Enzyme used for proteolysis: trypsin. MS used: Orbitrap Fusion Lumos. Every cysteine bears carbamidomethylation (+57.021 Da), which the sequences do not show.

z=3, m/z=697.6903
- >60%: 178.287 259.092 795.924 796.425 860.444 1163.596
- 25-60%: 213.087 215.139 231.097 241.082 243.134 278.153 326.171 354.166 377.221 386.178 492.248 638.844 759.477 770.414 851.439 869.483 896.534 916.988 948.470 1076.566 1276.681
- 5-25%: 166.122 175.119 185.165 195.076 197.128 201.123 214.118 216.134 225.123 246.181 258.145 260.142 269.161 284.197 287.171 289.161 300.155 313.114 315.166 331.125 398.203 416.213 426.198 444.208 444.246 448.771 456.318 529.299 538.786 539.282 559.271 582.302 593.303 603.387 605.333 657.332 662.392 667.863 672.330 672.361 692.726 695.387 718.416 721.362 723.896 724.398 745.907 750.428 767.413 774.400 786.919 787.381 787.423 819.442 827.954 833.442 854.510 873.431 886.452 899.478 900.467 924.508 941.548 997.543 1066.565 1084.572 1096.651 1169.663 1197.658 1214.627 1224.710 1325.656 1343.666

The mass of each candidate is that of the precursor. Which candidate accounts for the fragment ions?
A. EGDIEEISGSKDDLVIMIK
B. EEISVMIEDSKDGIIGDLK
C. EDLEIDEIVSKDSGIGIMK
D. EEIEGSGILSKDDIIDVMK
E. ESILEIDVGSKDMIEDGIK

The peptide is EEIEGSGILSKDDIIDVMK (D). Matches (b and y ions) = 1 for A, 3 for B, 1 for C, 20 for D and 1 for E.

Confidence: 0.99
What each peak is: 201.123 LS internal; 215.139 EI-CO internal; 216.134 SK internal; 225.123 EI-H2O internal; 231.097 a2; 241.082 b2-H2O; 243.134 EI internal; 258.145 SGI internal; 259.092 b2; 260.142 y2-H2O; 278.153 y2; 284.197 GIL internal; 300.155 IEG internal; 315.166 GSGI internal; 331.125 EGSG internal; 354.166 b3-H2O; 377.221 y3; 444.246 LSKD internal; 492.248 y4; 538.786 y9²⁺; 582.302 y10²⁺; 605.333 y5; 638.844 y11²⁺; 695.387 y12²⁺; 718.416 y6; 723.896 y13²⁺; 724.398 y13²⁺ iso1; 767.413 y14²⁺; 786.919 y15-H2O²⁺; 787.423 y15-H2O²⁺ iso1; 795.924 y15²⁺; 796.425 y15²⁺ iso1; 833.442 y7; 851.439 y16-H2O²⁺; 860.444 y16²⁺; 916.988 y17²⁺; 948.470 y8; 1076.566 y9; 1163.596 y10; 1276.681 y11